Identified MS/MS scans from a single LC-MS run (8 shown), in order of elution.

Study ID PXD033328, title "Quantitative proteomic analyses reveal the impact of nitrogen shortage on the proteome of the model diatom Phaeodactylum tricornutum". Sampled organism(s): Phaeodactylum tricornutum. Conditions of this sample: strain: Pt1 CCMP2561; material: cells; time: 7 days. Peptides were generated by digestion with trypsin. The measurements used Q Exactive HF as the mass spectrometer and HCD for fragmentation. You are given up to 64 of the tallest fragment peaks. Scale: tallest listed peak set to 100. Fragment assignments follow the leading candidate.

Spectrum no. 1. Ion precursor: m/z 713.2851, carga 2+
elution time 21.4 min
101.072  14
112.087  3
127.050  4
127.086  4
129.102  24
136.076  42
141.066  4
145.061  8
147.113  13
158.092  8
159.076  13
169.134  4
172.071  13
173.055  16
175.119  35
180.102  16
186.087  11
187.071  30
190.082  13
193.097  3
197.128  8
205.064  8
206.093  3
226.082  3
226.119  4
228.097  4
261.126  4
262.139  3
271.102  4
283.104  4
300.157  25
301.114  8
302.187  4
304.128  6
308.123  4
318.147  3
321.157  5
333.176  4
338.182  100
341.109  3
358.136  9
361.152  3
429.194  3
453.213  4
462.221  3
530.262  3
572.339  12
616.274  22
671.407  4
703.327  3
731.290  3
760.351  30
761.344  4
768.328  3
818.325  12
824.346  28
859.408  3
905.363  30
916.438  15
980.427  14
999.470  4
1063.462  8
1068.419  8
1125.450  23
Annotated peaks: 101.072 = immonium Q, 112.087 = immonium R-NH3, 136.076 = immonium Y, 145.061 = a2, 158.092 = y1-NH3, 173.055 = b2, 175.119 = y1, 186.087 = int GQ, 283.104 = b3-H2O, 301.114 = b3, 308.123 = int GYS, 321.157 = y2-NH3, 338.182 = y2, 341.109 = b4-NH3, 358.136 = b4, 453.213 = y3, 616.274 = y4, 818.325 = y6, 905.363 = y7, 1068.419 = y8, 1125.450 = y9
What it could be:
  N(deam)GQGYSSDYDYR [0.95]
Modifications: deamidation on N1
Intensity explained: 50%
Measured neutral mass: 1424.556 Da

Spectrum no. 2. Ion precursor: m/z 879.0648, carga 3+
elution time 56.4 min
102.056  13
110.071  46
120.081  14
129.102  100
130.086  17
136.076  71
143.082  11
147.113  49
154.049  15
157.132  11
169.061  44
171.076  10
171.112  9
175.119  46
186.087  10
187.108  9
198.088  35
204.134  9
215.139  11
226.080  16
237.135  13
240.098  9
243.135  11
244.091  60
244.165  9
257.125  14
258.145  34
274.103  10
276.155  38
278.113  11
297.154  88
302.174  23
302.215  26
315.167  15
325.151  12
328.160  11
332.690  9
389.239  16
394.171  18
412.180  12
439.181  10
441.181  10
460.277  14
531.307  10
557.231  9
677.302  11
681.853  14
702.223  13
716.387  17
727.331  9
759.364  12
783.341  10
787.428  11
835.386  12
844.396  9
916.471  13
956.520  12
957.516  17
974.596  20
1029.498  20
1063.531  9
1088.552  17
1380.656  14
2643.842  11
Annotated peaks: 102.056 = a1, 110.071 = immonium H, 129.102 = y1-H2O, 130.086 = y1-NH3, 136.076 = immonium Y, 143.082 = int AA, 147.113 = y1, 169.061 = b2-H2O, 186.087 = int AN, 187.108 = int VS, 215.139 = int IE-CO, 226.080 = b3-H2O, 237.135 = int VH, 243.135 = int IE, 244.091 = b3, 257.125 = int AAN, 258.145 = y2-H2O, 276.155 = y2, 278.113 = int GYG, 325.151 = b4-H2O, 328.160 = int AANA, 389.239 = y3, 412.180 = b5-H2O, 460.277 = y4, 531.307 = y5, 716.387 = y7, 759.364 = y14++, 787.428 = y8, 835.386 = y24+++, 916.471 = y9, 1088.552 = y11, 1380.656 = y13
What it could be:
  EGGVSM(ox)GYGYVHYETAEAANAAIEK at M+2 [0.99]
Modifications: oxidation on M6
Intensity explained: 58%
Measured neutral mass: 2634.173 Da (M+2 peak)

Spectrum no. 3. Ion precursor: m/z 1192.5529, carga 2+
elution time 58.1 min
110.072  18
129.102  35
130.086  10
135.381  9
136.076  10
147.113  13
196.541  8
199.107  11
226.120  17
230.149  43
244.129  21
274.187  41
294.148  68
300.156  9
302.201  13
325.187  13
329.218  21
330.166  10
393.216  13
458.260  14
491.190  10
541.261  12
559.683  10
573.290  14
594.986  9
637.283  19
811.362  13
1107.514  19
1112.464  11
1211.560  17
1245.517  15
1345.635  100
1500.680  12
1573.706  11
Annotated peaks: 110.072 = immonium H, 129.102 = y1-H2O, 130.086 = y1-NH3, 136.076 = immonium Y, 147.113 = y1, 226.120 = b3-H2O, 230.149 = y2-CH4SO, 244.129 = b3, 294.148 = y2, 325.187 = b4-H2O, 329.218 = y3-CH4SO, 330.166 = int TVE, 393.216 = y3, 458.260 = y4-CH4SO, 541.261 = b6-H2O, 573.290 = y5-CH4SO, 637.283 = y5, 1211.560 = b11, 1500.680 = y13
What it could be:
  AATVESWHTEVSGYNIDEVM(ox)K at M+2 [0.90]
Modifications: oxidation on M20
Intensity explained: 57%
Measured neutral mass: 2383.091 Da (M+2 peak)

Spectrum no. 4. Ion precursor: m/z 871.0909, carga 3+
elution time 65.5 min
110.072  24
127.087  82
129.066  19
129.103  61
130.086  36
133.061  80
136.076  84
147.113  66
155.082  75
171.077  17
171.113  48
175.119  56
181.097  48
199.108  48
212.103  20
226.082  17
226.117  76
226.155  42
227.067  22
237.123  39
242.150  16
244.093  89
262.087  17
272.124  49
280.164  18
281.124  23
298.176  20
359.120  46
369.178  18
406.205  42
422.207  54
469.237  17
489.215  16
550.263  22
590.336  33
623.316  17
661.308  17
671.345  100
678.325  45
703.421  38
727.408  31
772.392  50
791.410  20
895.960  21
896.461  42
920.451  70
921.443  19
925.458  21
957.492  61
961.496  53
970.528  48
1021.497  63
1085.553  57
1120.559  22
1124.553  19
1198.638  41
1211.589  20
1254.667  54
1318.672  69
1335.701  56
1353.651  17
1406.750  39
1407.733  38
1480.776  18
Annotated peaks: 110.072 = immonium H, 175.119 = y1, 212.103 = int PGG, 226.082 = b2-H2O, 227.067 = b2-NH3, 244.093 = b2, 280.164 = int VTP-H2O, 298.176 = int VTP, 359.120 = b3, 671.345 = y7, 772.392 = y8, 895.960 = y17++, 896.461 = y17++ isotope, 970.528 = y10, 1085.553 = y11, 1198.638 = y12, 1318.672 = y13-NH3, 1335.701 = y13, 1406.750 = y14
What it could be:
  DQDSGTTNPTWAHLDVVTPGGPTSR at M+2 [0.85]
  DQDSGTTN(deam)PTWAHLDVVTPGGPTSR at M+1 [0.05]
Modifications: none
Intensity explained: 32%
Measured neutral mass: 2610.251 Da (M+2 peak)

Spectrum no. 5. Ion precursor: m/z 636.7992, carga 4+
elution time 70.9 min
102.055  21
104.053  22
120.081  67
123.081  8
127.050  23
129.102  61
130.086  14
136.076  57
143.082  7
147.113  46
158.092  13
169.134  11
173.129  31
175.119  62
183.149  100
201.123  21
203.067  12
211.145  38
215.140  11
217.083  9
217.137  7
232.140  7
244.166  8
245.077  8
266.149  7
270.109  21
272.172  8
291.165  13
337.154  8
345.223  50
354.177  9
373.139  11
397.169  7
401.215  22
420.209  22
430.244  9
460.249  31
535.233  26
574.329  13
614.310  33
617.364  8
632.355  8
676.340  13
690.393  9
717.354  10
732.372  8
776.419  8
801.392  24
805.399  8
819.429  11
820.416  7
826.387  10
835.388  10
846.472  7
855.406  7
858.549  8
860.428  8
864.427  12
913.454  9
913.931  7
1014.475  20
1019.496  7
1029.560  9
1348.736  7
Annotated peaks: 102.055 = immonium E, 104.053 = immonium M, 120.081 = immonium F, 129.102 = y1-H2O, 130.086 = y1-NH3, 147.113 = y1, 270.109 = b3, 291.165 = y3, 420.209 = y4, 535.233 = y5, 776.419 = y7, 805.399 = y14++, 913.454 = y16++, 1014.475 = y18++, 1019.496 = y9
What it could be:
  GDPIMSDSEFDSLKQDLKDEGSK at M+3 [0.90]
Modifications: none
Intensity explained: 30%
Measured neutral mass: 2543.168 Da (M+3 peak)

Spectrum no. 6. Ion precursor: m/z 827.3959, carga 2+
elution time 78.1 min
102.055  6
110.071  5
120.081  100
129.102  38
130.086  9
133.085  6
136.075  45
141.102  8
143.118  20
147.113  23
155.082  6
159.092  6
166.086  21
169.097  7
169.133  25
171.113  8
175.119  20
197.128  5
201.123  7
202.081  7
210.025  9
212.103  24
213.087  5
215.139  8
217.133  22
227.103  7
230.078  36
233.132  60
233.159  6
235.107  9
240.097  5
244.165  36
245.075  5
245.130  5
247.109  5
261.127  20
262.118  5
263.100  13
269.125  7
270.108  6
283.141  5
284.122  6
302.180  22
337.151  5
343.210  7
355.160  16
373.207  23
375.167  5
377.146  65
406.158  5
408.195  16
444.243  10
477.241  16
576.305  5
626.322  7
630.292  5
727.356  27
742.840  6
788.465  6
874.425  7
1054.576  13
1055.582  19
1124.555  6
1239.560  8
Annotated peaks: 102.055 = immonium E, 120.081 = immonium F, 129.102 = y1-H2O, 130.086 = y1-NH3, 147.113 = y1, 197.128 = b2-CH4SO, 233.132 = a2, 261.127 = b2, 284.122 = int PGE, 355.160 = int PGEA, 373.207 = y3, 406.158 = int FEE, 408.195 = b3, 444.243 = y4, 727.356 = y7, 874.425 = y8
What it could be:
  M(ox)IFEEIFPGEAPEK at M+1 [0.98]
Modifications: oxidation on M1
Intensity explained: 38%
Measured neutral mass: 1652.777 Da (M+1 peak)

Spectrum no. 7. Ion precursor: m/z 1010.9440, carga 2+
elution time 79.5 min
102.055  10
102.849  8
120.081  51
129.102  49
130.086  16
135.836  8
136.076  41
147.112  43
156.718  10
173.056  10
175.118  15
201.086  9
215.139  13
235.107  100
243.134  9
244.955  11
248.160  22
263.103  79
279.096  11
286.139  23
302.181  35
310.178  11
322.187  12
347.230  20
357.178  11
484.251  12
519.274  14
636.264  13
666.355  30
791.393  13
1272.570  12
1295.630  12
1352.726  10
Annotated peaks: 102.055 = immonium E, 120.081 = immonium F, 129.102 = y1-H2O, 130.086 = y1-NH3, 136.076 = immonium Y, 147.112 = y1, 173.056 = int GD, 201.086 = int EA, 235.107 = a2, 248.160 = y2, 263.103 = b2, 286.139 = int LGD, 347.230 = y3, 519.274 = y5, 666.355 = y6, 1272.570 = y11
What it could be:
  DFLGDEAAENYEFGDVTK at M+1 [0.90]
Modifications: none
Intensity explained: 71%
Measured neutral mass: 2019.873 Da (M+1 peak)

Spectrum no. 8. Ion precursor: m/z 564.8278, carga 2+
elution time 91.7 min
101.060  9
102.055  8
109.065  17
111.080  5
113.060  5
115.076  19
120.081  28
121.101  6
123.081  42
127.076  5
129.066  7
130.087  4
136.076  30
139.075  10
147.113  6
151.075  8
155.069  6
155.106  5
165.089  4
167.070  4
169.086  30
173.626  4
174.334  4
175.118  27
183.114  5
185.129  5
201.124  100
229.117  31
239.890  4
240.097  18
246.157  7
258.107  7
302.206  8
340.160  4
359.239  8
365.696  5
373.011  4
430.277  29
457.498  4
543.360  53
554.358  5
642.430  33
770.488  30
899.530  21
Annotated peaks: 102.055 = immonium E, 175.118 = y1, 185.129 = int LA, 201.124 = a2, 229.117 = b2, 240.097 = int EQ-H2O, 246.157 = y2, 258.107 = int EQ, 359.239 = y3, 430.277 = y4, 543.360 = y5, 642.430 = y6, 770.488 = y7, 899.530 = y8
What it could be:
  DLEQVLALAR at M+1 [0.99]
Modifications: none
Intensity explained: 56%
Measured neutral mass: 1127.641 Da (M+1 peak)